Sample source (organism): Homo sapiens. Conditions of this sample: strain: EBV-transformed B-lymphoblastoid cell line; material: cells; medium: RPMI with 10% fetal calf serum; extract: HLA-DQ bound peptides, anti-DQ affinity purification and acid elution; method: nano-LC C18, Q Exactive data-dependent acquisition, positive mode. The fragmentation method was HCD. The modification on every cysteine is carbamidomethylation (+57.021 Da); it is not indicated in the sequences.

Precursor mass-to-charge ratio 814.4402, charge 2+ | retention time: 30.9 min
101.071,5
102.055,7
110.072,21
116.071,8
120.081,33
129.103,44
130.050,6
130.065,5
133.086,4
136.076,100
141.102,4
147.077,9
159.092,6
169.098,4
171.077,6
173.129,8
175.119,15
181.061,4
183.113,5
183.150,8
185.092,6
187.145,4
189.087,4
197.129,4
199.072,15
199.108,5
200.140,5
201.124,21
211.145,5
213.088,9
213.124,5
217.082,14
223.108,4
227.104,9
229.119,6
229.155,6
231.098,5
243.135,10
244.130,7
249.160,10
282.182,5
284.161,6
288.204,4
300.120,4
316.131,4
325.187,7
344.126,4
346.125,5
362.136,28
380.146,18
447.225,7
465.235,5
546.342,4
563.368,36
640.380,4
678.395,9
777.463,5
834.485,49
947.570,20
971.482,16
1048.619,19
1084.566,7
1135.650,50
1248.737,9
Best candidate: ESYISTIGVDFKIR
How sure: 0.99
Modifications: none | Order not fixed by the main ion series: E1-S2, F11-K12
Labelled peaks:
101.071,5 ?
102.055,7 a1
110.072,21 ?
116.071,8 ?
120.081,33 immonium F
129.103,44 ?
130.050,6 ?
130.065,5 ?
133.086,4 ?
136.076,100 immonium Y
141.102,4 ?
147.077,9 ?
159.092,6 ?
169.098,4 ?
171.077,6 ?
173.129,8 internal-IS-CO
175.119,15 y1
181.061,4 ?
183.113,5 internal-IS-H2O
183.150,8 ?
185.092,6 ?
187.145,4 ?
189.087,4 a2
197.129,4 ?
199.072,15 b2-H2O
199.108,5 ?
200.140,5 ?
201.124,21 internal-IS
211.145,5 ?
213.088,9 ?
213.124,5 ?
217.082,14 b2
223.108,4 ?
227.104,9 ?
229.119,6 ?
229.155,6 ?
231.098,5 ?
243.135,10 ?
244.130,7 ?
249.160,10 ?
282.182,5 ?
284.161,6 ?
288.204,4 y2
300.120,4 ?
316.131,4 ?
325.187,7 ?
344.126,4 ?
346.125,5 ?
362.136,28 b3-H2O
380.146,18 b3
447.225,7 ?
465.235,5 internal-YIST
546.342,4 y4-NH3
563.368,36 y4
640.380,4 ?
678.395,9 y5
777.463,5 y6
834.485,49 y7
947.570,20 y8
971.482,16 ?
1048.619,19 y9
1084.566,7 ?
1135.650,50 y10
1248.737,9 y11